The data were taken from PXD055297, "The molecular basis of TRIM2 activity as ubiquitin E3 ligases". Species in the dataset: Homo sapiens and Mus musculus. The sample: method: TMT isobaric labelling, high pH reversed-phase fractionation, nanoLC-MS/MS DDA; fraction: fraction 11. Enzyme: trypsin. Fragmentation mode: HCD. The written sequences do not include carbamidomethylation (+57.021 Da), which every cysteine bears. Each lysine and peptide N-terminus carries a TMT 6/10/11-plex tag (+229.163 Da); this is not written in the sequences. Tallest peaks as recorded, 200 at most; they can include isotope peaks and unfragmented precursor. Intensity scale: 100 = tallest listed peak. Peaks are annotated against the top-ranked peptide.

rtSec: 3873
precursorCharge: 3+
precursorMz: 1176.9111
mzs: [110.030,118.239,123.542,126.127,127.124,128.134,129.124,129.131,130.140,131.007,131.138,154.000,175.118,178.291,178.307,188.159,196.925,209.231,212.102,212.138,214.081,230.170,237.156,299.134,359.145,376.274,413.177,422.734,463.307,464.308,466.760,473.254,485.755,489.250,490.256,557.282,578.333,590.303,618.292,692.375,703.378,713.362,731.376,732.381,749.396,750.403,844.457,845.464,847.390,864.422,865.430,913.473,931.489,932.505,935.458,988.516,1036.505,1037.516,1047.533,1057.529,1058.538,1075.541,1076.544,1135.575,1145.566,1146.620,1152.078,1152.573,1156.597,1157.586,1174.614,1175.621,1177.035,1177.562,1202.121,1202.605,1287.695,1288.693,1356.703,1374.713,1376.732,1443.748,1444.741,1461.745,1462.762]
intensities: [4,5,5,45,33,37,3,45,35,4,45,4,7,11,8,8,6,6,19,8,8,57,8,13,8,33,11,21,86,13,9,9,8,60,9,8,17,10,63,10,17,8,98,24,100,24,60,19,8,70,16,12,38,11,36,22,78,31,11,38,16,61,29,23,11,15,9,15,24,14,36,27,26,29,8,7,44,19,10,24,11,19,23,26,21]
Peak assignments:
- 376.274: y1 +K
- 463.307: y2 +S
- 578.333: y3 +D
- 692.375: y4 +N
- 749.396: y5 +G
- 489.250: b3 +GSD
- 618.292: b4 +E
- 731.376: b5 +L
- 844.457: b6 +L
- 931.489: b7 +S
- 988.516: b8 +G
- 1075.541: b9 +S
- 1174.614: b10 +V
- 1287.695: b11 +L
- 1374.713: b12 +S
- 1461.745: b13 +S
- 713.362: b5-H2O
- 913.473: b7-H2O
- 1057.529: b9-H2O
- 1156.597: b10-H2O
- 1356.703: b12-H2O
- 1443.748: b13-H2O
- 703.378: a5
- 1146.620: a10
- 212.102: internal PN
- 299.134: internal SPN
- 413.177: internal PNSN
- 230.170: intact tag
- 126.127: reporter
- 127.124: reporter
- 128.134: reporter
- 129.131: reporter
- 130.140: reporter
- 131.138: reporter
- 464.308: y2 isotope
- 490.256: b3 isotope
- 732.381: b5 isotope
- 750.403: y5 isotope
- 845.464: b6 isotope
- 1058.538: b9-H2O isotope
- 1076.544: b9 isotope
- 1175.621: b10 isotope
- 1288.693: b11 isotope
- 1444.741: b13-H2O isotope
Peptide call: GSDELLSGSVLSSPNSNMSGM(+15.99)VVTANGNDSK
Match confidence: 0.55
Alternative assignments: GSDELLSGSVLSSPNSNM(+15.99)SGMVVTANGNDSK (0.45)
The fragments leave the site open.
Protein match: Polypyrimidine tract-binding protein 2 (Ptbp2, Q91Z31)
Species: Mus musculus
Observed mass: 3527.711 Da